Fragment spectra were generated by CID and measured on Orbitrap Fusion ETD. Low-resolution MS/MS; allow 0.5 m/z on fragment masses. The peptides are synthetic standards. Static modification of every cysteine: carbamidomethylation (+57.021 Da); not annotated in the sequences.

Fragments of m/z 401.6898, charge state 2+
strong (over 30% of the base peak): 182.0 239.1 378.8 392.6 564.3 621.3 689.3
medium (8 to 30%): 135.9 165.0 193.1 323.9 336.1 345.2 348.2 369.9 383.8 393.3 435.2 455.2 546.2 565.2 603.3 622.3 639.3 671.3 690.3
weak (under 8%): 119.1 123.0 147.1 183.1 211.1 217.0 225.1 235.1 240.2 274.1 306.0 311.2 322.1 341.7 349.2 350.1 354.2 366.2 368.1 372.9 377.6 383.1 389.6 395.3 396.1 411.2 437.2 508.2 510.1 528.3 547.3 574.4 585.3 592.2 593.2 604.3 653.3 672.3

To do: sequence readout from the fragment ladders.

Neutral precursor mass: 801.365 Da, from m/z 401.6898 at charge 2+.

The y series goes from the C-terminus, and its starting value is water plus a proton (19.018):
y1 182.0: +163.0 = Y
y2 239.1: +57.1 = G
y3 368.1: +129.0 = E
y4 455.2: +87.1 = S
y5 592.2: +137.0 = H
y6 689.3: +97.1 = P
MH+ minus the last y ion: 113.1 = L/I

The b ladder begins at 1.007 (a proton) and is read from the N-terminus:
b2 211.1: +210.1 = a gap that fits L/I + P (order open)
b3 348.2: +137.1 = H
b4 435.2: +87.0 = S
b5 564.3: +129.1 = E
b6 621.3: +57.0 = G
Whole peptide (MH+, less water) minus the last b ion: 163.1 = Y

Match = LPHSEGY, mass (calc.) = 801.366 Da. The mass differences alone cannot distinguish L from I.

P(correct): 99%
Matched peaks:
* 135.9 = imm(Y)
* 182.0 = y1
* 193.1 = b2-H2O
* 211.1 = b2
* 239.1 = y2
* 336.1 = y6-H2O 2+
* 345.2 = y6 2+
* 348.2 = b3
* 350.1 = y3-H2O
* 368.1 = y3
* 392.6 = parent-H2O 2+
* 435.2 = b4
* 437.2 = y4-H2O
* 455.2 = y4
* 546.2 = b5-H2O
* 547.3 = b5-H2O isotope
* 564.3 = b5
* 565.2 = b5 isotope
* 592.2 = y5
* 603.3 = b6-H2O
* 604.3 = b6-H2O isotope
* 621.3 = b6
* 622.3 = b6 isotope
* 671.3 = y6-H2O
* 672.3 = y6-H2O isotope
* 689.3 = y6
* 690.3 = y6 isotope